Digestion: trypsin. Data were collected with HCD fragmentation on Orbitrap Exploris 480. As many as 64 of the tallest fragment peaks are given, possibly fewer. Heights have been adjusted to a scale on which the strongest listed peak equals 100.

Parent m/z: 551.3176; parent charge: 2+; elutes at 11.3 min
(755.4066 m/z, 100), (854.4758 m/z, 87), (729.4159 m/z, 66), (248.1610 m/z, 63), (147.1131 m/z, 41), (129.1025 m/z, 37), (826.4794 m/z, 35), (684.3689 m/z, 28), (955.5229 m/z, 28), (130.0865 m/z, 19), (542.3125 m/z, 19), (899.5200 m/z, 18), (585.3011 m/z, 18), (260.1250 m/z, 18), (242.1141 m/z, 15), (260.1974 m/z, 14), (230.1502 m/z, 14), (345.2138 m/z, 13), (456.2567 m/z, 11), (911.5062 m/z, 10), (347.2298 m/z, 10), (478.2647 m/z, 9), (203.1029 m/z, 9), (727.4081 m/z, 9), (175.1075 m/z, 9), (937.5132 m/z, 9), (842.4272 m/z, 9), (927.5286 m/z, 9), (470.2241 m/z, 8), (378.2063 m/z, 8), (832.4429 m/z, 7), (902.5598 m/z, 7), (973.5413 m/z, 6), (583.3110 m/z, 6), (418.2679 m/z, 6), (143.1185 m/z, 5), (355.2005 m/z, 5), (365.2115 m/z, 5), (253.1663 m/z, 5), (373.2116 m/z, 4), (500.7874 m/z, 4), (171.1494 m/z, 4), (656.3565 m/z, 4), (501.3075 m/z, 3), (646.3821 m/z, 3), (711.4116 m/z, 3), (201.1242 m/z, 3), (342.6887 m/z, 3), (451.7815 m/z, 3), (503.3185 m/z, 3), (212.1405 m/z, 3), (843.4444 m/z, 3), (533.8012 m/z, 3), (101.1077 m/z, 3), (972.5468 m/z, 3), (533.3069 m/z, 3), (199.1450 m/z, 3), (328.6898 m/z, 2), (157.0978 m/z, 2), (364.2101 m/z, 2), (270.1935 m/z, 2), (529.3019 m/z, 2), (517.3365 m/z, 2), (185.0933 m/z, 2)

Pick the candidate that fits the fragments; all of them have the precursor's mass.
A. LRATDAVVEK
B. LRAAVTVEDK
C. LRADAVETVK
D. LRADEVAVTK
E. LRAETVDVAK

D fits best. The b and y ions that match come to 8 for A, 5 for B, 10 for C, 17 for D and 5 for E.

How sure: near certain
Interpreted peaks:
- b7, 755.4066
- b8, 854.4758
- y2, 248.1610
- y1, 147.1131
- y1-H2O, 129.1025
- a8, 826.4794
- b6, 684.3689
- b9, 955.5229
- y1-NH3, 130.0865
- precursor-H2O++, 542.3125
- b5, 585.3011
- y2-H2O, 230.1502
- b4, 456.2567
- y3, 347.2298
- b9++, 478.2647
- a7, 727.4081
- b9-H2O, 937.5132
- a9, 927.5286
- b7++, 378.2063
- y8, 832.4429
- y4, 418.2679
- b2-NH3, 253.1663
- y6, 646.3821
- int. VT, 201.1242
- b6++, 342.6887
- K immonium, 101.1077
- b2, 270.1935
- y5, 517.3365